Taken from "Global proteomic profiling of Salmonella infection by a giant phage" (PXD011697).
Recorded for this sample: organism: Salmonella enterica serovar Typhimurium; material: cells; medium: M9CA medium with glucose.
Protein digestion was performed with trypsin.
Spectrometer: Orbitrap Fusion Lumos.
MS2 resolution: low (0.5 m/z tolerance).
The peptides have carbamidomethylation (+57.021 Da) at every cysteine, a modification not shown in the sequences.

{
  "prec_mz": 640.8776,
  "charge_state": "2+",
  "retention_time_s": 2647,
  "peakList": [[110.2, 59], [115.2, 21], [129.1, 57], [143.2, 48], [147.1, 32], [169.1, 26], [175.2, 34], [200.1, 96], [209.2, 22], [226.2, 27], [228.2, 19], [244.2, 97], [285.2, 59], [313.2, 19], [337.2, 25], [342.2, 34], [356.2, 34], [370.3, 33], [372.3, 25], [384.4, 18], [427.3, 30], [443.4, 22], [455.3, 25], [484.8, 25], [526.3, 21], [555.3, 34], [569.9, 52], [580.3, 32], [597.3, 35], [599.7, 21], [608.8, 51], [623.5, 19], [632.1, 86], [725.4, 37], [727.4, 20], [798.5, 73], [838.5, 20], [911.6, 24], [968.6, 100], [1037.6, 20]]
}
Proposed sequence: AAGLGIAFHAKPK
ID confidence: 99%
Elemental formula: C60H97N17O14 | Calculated mass: 1279.7401 Da | Intensity explained: 72% | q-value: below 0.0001 | Measured neutral mass: 1279.741 Da | Residues whose order the peaks leave open: none
Identified fragments: [(110.2, "immonium H"), (115.2, "a2"), (129.1, "y1-18"), (143.2, "b2"), (147.1, "y1"), (200.1, "b3"), (226.2, "y2-18"), (244.2, "y2"), (285.2, "a4"), (313.2, "b4"), (342.2, "a5"), (370.3, "b5"), (372.3, "y3"), (443.4, "y4"), (455.3, "a6 or b10^2"), (484.8, "y9^2"), (569.9, "y11^2"), (580.3, "y5"), (632.1, "precursor-18^2"), (727.4, "y6"), (798.5, "y7"), (838.5, "b9"), (911.6, "y8"), (968.6, "y9"), (1037.6, "b11")]